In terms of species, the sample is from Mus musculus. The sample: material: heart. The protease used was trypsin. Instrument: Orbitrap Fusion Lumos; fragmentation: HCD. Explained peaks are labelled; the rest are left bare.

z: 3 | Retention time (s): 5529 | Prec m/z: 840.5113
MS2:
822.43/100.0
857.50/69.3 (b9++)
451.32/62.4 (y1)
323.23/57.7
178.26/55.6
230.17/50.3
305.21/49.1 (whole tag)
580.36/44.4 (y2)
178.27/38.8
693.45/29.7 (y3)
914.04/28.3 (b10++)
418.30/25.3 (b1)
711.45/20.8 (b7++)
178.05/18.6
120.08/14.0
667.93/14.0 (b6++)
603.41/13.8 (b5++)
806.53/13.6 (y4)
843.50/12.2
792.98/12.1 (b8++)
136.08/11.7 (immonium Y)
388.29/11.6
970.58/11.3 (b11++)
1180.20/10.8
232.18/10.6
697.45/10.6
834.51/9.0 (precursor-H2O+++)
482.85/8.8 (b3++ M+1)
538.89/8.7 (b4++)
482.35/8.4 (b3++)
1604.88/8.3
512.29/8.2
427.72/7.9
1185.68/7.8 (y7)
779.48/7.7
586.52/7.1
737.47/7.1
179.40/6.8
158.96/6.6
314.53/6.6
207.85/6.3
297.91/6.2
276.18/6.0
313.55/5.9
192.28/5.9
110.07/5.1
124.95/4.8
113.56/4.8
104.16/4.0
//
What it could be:
1. [TMTpro]-LLK[TMTpro]LEESYELIEK[TMTpro] (prob. 99%)
Chemical formula: C98[13C]21H198N18[15N]6O33
Calculated mass: 2518.5080 Da
Precursor mass error: +1.6 ppm
Matched intensity: 47%
Cleavages seen: 11 of 12
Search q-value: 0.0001
Protein: Phospholipid-transporting ATPase IA (Atp8a1, P70704)
Neutral mass: 2518.512 Da
Stretches of unproven order: L2-K3